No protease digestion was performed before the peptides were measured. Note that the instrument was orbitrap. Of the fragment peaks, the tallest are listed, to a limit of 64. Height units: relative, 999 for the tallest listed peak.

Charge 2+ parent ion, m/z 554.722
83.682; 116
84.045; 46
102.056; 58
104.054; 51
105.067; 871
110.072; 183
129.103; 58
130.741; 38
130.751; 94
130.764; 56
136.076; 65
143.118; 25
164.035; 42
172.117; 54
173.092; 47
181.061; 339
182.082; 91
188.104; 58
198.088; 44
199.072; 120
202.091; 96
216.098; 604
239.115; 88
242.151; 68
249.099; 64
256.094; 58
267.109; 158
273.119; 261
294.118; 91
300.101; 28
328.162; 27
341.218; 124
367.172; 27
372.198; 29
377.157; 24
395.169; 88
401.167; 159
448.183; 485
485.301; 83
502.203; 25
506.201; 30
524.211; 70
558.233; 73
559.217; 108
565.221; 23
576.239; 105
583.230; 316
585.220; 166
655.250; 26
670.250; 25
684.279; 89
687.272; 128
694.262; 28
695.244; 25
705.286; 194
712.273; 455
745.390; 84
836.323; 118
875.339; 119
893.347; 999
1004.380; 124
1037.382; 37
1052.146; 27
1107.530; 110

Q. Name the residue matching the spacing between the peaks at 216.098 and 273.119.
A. Gap: 57.021 | Match: glycine (G) | Residue mass: 57.021

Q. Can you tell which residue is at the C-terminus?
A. Y, tyrosine.

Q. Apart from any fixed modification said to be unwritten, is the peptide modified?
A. None to report.

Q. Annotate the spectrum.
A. 182.082 = y1, 448.183 = y3, 576.239 = y4, 705.286 = y5, 836.323 = y6, 893.347 = y7, 216.098 = b2, 273.119 = b3, 558.233 = y4-H2O, 559.217 = y4-NH3, 687.272 = y5-H2O, 875.339 = y7-H2O, 1004.380 = y8-NH3, 502.203 = y8-H2O^2, 198.088 = b2-H2O, 199.072 = b2-NH3, 256.094 = b3-NH3, 188.104 = a2, 239.115 = int(HE-CO), 249.099 = int(HE-H2O), 267.109 = int(HE), 377.157 = int(EQH-H2O), 395.169 = int(EQH), 524.211 = int(EQHE), 84.045 = immonium E-H2O, 102.056 = immonium E, 104.054 = immonium M, 110.072 = immonium H, 136.076 = immonium Y

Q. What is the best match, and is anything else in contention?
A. SQGMEQHEY [0.99]